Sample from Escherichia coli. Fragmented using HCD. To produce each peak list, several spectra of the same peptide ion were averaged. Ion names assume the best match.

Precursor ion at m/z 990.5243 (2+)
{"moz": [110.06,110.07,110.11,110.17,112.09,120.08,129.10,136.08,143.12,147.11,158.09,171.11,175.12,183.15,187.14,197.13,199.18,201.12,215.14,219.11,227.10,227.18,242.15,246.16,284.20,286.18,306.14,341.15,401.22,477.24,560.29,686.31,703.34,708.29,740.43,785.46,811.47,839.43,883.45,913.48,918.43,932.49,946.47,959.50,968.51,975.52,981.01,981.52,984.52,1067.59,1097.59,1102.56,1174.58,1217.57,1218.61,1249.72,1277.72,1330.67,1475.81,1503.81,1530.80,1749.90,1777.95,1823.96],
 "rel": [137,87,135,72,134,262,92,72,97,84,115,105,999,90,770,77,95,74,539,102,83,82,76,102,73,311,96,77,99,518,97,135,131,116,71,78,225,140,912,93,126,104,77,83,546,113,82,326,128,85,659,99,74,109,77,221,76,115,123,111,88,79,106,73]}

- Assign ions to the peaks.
  y1 175.12 | y2 246.16 | y5 477.24 | y7 703.34 | y9 913.48 | y10 984.52 | y11 1097.59 | b2 215.14 | b3 286.18 | b8 883.45 | b10 1067.59 | b12 1277.72 | b14 1503.81 | y1-NH3 158.09 | y7-NH3 686.31 | y12-NH3 1217.57 | y13-NH3 1330.67 | y16-NH3 2+ 839.43 | b2-H2O 197.13 | a2 187.14 | a12 1249.72 | a14 1475.81 | parent-H2O 2+ 981.52 | int. LL-CO 199.18 | int. SL 201.12 | int. AF 219.11 | int. PE 227.10 | int. LL 227.18 | int. AFS 306.14 | imm R-NH3 112.09 | imm F 120.08

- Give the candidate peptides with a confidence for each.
  - TIAFSLLDLAPIPEGSSAR with a sodium ion in place of a proton (+21.982 Da) (unlocalised) | firm

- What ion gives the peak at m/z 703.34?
  Ion y7 is the peak at m/z 703.34: the last 7 residues (PEGSSAR), charge 1+.

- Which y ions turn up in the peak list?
  y1, y2, y5, y7, y9, y10 and y11.

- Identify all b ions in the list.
  b2, b3, b8, b10, b12 and b14.

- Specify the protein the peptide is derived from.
  Luciferase-like monooxygenase (yhbW, P0ADV5), residues 5 to 23.